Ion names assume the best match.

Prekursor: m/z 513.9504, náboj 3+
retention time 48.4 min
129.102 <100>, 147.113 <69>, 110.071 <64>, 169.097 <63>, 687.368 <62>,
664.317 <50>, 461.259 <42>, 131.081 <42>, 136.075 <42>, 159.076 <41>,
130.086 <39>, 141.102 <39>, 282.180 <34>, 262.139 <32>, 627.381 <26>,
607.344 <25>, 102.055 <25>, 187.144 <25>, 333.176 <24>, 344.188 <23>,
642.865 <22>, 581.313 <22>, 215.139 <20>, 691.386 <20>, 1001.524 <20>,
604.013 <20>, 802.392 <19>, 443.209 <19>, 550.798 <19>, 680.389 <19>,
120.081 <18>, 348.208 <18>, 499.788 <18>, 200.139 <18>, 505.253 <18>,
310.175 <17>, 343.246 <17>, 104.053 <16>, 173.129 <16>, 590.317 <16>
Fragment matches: 129.102: y1-H2O, 130.086: y1-NH3, 131.081: a2, 147.113: y1, 159.076: b2, 262.139: y2, 282.180: int(PAL), 333.176: y3, 344.188: y7 2+, 461.259: y14 3+, 550.798: y11 2+, 590.317: y6, 607.344: y12 2+, 642.865: y13 2+, 687.368: y7, 691.386: y14 2+, 802.392: y8, 1001.524: y10
Peptide call: ASPALVAKDPGTVAN[+0.9840]K (confidence 99%)
Molecular formula: C67H114N18O23 | Calculated monoisotopic mass: 1538.8304 Da | Precursor error: -0.7 ppm | Explained intensity: 52% | Bond coverage: 11 of 15 | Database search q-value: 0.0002

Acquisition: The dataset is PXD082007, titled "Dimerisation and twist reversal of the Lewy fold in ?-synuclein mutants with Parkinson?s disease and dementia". The sample material stems from Homo sapiens. Sample details: material: brain; extract: sarkosyl-insoluble fraction; clinical group: Parkinson's disease; method: label-free LC-MS/MS, Q Exactive Plus. Proteins were cut into peptides with trypsin. These are HCD spectra.